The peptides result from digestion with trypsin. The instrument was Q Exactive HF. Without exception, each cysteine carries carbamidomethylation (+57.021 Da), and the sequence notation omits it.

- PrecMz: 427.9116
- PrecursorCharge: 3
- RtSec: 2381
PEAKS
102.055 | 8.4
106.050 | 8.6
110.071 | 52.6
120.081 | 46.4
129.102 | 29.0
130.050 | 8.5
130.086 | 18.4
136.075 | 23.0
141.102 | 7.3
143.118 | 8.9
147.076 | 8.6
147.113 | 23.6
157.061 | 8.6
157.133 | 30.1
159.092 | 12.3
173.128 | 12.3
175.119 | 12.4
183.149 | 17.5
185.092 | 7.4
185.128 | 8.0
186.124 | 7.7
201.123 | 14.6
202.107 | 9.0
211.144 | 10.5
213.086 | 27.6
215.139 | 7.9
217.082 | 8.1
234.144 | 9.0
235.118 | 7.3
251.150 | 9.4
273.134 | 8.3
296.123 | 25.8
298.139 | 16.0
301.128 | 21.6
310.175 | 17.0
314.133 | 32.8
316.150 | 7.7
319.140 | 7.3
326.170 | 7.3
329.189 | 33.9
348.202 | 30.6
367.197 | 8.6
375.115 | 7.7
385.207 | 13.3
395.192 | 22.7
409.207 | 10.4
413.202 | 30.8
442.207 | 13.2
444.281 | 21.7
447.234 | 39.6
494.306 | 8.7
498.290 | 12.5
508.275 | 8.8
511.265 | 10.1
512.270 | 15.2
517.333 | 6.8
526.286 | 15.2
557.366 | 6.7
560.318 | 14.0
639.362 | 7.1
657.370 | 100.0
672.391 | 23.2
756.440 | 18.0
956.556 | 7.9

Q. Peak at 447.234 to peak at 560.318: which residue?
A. The separation is 113.084, consistent with leucine or isoleucine (L/I) at residue mass 113.084.

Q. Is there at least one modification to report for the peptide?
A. None to report.

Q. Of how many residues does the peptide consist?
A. The peptide has 11 residues.

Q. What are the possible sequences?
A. LPDTVVPLHYK
Assignment confidence: secure
Competing matches: none in contention

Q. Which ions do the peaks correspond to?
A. 110.071 [Imm-H], 129.102 [y1-H2O], 130.086 [y1-NH3], 136.075 [Imm-Y], 147.076 [y2-NH3^2], 147.113 [y1], 183.149 [a2], 211.144 [b2], 296.123 [int. PDT-H2O], 298.139 [int. DTV-H2O], 310.175 [y2], 314.133 [int. PDT], 316.150 [int. DTV], 326.170 [b3], 329.189 [y5^2], 348.202 [int. PLH], 409.207 [b4-H2O], 413.202 [int. PDTV], 447.234 [y3], 498.290 [a5], 508.275 [b5-H2O], 511.265 [int. PLHY], 512.270 [int. PDTVV], 526.286 [b5], 560.318 [y4], 657.370 [y5], 756.440 [y6], 956.556 [y8]

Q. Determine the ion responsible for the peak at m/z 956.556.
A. You are looking at y8 at m/z 956.556, which corresponds to the last 8 residues (TVVPLHYK), charge 1+.